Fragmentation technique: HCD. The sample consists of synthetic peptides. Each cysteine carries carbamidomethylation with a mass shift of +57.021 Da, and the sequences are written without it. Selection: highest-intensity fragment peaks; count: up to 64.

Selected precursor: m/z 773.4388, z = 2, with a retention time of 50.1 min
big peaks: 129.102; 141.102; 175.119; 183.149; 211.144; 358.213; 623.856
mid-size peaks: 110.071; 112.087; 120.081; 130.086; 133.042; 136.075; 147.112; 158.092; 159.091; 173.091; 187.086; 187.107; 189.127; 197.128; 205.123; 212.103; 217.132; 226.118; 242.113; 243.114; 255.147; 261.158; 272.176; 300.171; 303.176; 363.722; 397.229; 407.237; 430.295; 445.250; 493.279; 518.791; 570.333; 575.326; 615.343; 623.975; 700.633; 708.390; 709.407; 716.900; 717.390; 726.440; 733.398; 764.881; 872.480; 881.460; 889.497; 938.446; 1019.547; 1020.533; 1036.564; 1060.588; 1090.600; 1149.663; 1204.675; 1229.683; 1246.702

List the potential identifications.
LWPLFYPGIRAGR (firm, 99%)

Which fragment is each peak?
  112.087 imm R-NH3
  120.081 imm F
  136.075 imm Y
  158.092 y1-NH3
  159.091 imm W
  175.119 y1
  183.149 int(PL-CO)
  211.144 int(PL)
  261.158 int(LF)
  272.176 a2
  300.171 b2
  303.176 y3
  358.213 int(PLF)
  363.722 y7(2+)
  397.229 b3
  445.250 y8(2+)
  518.791 y9(2+)
  575.326 y10(2+)
  615.343 y11-NH3(2+)
  623.856 y11(2+)
  708.390 y12-NH3(2+)
  709.407 y7-NH3
  716.900 y12(2+)
  726.440 y7
  872.480 y8-NH3
  889.497 y8
  1019.547 y9-NH3
  1036.564 y9
  1149.663 y10
  1229.683 y11-NH3
  1246.702 y11